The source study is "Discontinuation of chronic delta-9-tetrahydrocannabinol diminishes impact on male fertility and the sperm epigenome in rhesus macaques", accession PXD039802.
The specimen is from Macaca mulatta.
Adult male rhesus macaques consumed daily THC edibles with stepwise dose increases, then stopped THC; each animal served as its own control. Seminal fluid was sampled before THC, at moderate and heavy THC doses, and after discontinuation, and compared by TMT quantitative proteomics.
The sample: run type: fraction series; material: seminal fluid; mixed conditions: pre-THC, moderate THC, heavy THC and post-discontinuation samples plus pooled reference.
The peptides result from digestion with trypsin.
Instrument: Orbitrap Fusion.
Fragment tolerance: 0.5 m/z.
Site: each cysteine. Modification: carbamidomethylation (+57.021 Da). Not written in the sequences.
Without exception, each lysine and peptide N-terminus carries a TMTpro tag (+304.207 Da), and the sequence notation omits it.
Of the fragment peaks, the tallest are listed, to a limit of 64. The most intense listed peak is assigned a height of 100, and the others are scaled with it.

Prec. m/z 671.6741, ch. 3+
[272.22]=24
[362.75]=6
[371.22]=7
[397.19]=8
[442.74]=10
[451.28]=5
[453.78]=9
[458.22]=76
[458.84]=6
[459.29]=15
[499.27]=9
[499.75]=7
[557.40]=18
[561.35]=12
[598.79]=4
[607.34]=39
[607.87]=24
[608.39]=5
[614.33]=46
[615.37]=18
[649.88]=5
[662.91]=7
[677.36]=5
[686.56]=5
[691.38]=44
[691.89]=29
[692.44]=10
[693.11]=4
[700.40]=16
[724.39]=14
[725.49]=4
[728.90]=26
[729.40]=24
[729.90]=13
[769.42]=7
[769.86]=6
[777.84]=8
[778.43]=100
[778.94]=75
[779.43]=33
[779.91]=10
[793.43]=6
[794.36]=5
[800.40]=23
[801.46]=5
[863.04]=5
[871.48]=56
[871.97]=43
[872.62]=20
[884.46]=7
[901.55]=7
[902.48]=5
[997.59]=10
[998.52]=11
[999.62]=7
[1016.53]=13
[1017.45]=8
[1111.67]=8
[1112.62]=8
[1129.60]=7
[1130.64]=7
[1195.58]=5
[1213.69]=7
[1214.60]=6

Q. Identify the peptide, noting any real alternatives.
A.
1) QQYCLDTWGVWPR (prob. 99%)

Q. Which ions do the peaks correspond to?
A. 272.22 -> y2; 451.28 -> y7++; 458.22 -> y3; 499.27 -> b5++; 557.40 -> y4; 561.35 -> b2; 607.34 -> b7++; 614.33 -> y5; 615.37 -> y5 13C; 691.38 -> b8-H2O++; 700.40 -> b8++; 724.39 -> b3; 725.49 -> b3 13C; 728.90 -> b9++; 769.42 -> b10-H2O++; 778.43 -> b10++; 800.40 -> y6; 801.46 -> y6 13C; 871.48 -> b11++; 884.46 -> b4; 901.55 -> y7; 902.48 -> y7 13C; 997.59 -> b5; 998.52 -> y8-H2O; 999.62 -> y8-H2O 13C; 1016.53 -> y8; 1017.45 -> y8 13C; 1129.60 -> y9; 1195.58 -> b7-H2O; 1213.69 -> b7; 1214.60 -> b7 13C